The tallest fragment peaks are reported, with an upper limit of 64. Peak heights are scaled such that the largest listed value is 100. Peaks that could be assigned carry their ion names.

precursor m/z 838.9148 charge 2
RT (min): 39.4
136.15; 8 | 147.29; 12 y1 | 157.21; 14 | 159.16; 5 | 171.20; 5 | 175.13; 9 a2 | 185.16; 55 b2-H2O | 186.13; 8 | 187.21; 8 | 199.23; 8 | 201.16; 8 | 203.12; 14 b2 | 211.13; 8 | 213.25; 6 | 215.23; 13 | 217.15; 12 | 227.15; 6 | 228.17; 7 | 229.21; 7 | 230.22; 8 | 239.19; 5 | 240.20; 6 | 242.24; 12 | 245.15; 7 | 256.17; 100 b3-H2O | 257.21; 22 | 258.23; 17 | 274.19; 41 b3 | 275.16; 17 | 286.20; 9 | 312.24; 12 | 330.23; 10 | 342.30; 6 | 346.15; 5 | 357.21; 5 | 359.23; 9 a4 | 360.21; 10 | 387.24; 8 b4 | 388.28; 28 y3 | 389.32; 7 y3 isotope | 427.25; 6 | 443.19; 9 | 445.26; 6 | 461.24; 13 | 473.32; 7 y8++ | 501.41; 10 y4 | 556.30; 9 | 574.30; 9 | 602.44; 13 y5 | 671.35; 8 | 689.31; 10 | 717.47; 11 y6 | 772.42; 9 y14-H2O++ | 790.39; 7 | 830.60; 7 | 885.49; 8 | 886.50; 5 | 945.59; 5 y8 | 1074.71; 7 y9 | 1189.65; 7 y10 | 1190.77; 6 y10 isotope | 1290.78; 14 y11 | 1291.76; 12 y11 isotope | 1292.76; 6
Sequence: DSAITDEDIDTILQK (prob. 99%)
Calculated monoisotopic mass: 1675.8152 Da
Share of listed intensity explained: 50%
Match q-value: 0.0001
From protein: Chromatin-remodeling complex ATPase chain Iswi (412742, A0A7M7GXG6)
Protein's organism: Apis mellifera
Stretches of unproven order: D1-S2, D8-I9, L13-Q14

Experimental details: The sample analysed here came from Apis mellifera. Hemolymph hemocytes pelleted, washed with EDTA-DPBS or EDTA-ABC, cell-surface shaving with trypsin 1 h at 37°C, supernatant further digested 16 h, Omix tip cleanup; nano LC (uPAC column) on Orbitrap Exploris 240, 60 min DDA shotgun. Recorded for this sample: material: hemocytes; extract: cell-surface tryptic shaving peptides. Proteins were subjected to digestion with trypsin. The instrument was Orbitrap Exploris 240, and the fragmentation method was HCD. The fragment scans are low resolution (about ±0.5 m/z).